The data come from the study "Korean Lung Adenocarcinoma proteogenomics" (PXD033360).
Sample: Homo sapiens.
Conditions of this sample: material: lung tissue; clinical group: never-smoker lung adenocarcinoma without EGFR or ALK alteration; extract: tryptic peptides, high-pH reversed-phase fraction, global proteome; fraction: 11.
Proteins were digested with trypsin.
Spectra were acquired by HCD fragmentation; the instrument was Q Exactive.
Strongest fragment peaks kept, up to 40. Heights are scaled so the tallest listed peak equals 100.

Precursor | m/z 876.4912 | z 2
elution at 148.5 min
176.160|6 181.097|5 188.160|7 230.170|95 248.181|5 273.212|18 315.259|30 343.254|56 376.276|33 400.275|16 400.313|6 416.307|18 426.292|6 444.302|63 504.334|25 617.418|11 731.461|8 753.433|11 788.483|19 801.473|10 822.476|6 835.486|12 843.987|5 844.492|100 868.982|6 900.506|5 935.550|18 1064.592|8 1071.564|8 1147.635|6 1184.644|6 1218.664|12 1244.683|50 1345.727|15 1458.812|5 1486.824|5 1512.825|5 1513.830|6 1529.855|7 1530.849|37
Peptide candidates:
1. (tmt)-LTPM(ox)EFGNLQK(tmt), probability 0.99
Elemental formula: C73[13C]8H132N16[15N]2O22S
Mass error: -0.9 ppm
Cleavages seen: 9 of 10
Organism: Homo sapiens
Precursor neutral mass: 1750.968 Da
Order not fixed by the main ion series: P3-M4
Explained peaks:
376.276 → y1
504.334 → y2
617.418 → y3
731.461 → y4
788.483 → y5
935.550 → y6
1064.592 → y7
343.254 → b1
444.302 → b2
1147.635 → y8-CH4SO
1244.683 → y9-CH4SO
1345.727 → y10-CH4SO
426.292 → b2-H2O
753.433 → b5-CH4SO
900.506 → b6-CH4SO
1071.564 → b8-CH4SO
1184.644 → b9-CH4SO
315.259 → a1
416.307 → a2
844.492 → precursor-CH4SO^2
230.170 → tag ion